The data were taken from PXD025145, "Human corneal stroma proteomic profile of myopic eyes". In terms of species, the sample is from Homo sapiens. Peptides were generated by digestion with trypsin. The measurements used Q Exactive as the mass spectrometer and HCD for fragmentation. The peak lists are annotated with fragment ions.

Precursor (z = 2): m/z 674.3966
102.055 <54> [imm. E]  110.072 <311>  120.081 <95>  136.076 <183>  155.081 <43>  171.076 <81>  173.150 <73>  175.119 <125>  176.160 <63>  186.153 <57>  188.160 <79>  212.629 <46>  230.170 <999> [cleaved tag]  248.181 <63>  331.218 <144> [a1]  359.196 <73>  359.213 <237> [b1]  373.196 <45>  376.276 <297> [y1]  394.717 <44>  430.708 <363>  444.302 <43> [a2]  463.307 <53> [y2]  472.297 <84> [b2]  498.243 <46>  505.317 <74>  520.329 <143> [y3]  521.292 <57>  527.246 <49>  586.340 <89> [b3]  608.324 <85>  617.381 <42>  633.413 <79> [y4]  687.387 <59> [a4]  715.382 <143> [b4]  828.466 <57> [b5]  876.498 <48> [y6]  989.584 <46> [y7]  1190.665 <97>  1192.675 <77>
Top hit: [+229.1629]-ELNELGSK[+229.1629]
Confidence in the match: 0.99
Modifications: a TMT 6/10/11-plex tag on the N-terminus and a TMT 6/10/11-plex tag on K8 | Formula: C53[13C]8H104N12[15N]2O19 | Monoisotopic mass: 1346.7811 Da | Error: -1.8 ppm | Matched intensity: 53% | From protein: Complement C2 (C2, P06681) | Protein positions: 422-429 | Protein's organism: Homo sapiens | Neutral mass: 1346.779 Da